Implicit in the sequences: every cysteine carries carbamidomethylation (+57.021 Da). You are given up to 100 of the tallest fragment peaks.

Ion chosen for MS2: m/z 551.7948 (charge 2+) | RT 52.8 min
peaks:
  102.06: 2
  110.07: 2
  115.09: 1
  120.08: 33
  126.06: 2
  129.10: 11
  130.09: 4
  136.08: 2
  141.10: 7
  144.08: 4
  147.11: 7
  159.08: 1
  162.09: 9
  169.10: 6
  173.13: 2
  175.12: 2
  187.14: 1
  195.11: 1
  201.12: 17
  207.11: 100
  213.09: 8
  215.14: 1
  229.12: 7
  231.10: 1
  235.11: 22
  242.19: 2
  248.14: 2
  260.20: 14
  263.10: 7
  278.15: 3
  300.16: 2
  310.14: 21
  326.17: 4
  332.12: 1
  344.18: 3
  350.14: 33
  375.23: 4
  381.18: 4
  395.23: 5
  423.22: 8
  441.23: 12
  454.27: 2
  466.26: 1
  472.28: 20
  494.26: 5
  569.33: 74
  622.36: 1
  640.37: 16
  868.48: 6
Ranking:
- SFDIAPPDLK, very strong, 99%
Modified residues: none | Precursor mass error: +4.0 ppm | Backbone bonds with an ion: 8 of 9 | Neutral mass: 1101.575 Da
Peak annotations:
207.11: a2
569.33: y5
120.08: F immonium
350.14: b3
235.11: b2
310.14: int PPD
472.28: y4
201.12: int DI-CO
640.37: y6
260.20: y2
129.10: y1-H2O
423.22: int PPDL
213.09: int PD
141.10: int AP-CO
263.10: int FD
147.11: y1
229.12: int DI
868.48: y8
169.10: int AP
326.17: int PDL
130.09: y1-NH3
381.18: int APPD
375.23: y3
300.16: int DIA
242.19: y2-H2O
454.27: y4-H2O
332.12: b3-H2O
195.11: int PP
622.36: y6-H2O

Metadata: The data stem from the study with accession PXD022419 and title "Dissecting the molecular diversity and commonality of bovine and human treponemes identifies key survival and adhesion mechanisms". Experimental condition: material: cell pellet. The digest was prepared with trypsin. Mass spectrometer used: Q Exactive.